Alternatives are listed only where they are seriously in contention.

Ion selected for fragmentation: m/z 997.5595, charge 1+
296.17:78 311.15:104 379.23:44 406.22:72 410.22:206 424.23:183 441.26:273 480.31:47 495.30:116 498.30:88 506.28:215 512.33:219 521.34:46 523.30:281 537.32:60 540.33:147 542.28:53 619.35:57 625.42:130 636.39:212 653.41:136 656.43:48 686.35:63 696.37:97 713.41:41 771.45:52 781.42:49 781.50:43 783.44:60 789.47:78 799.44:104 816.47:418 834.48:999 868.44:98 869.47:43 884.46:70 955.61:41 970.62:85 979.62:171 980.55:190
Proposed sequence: INGRVLYY
Confidence: confident
Mods: none
Elemental formula: C47H72N12O12
Theoretical neutral mass: 996.5393 Da
Error: +13.0 ppm
Share of listed intensity explained: 42%
Cleavages seen: 6 of 7
Organism: Homo sapiens
Neutral mass: 996.552 Da
Residues the ladder does not order: N2-G3
Peaks accounted for: b(7) 816.47, b(5)-NH3 523.30, b(4) 441.26, a(5) 512.33, b(6)-NH3 636.39, b(4)-NH3 424.23, b(5) 540.33, b(6) 653.41, a(6) 625.42, b(7)-NH3 799.44, y(5)-NH3 696.37, y(7) 884.46, y(5) 713.41

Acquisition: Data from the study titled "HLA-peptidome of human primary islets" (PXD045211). Derived from Homo sapiens. Experimental condition: material: pancreatic islets; clinical group: non-diabetic donor; treatment: none (untreated); extract: HLA class I-bound peptides (W6/32 immunoprecipitation). Digestion: none; peptides measured without protease treatment. Measurements were performed with timsTOF SCP as the instrument.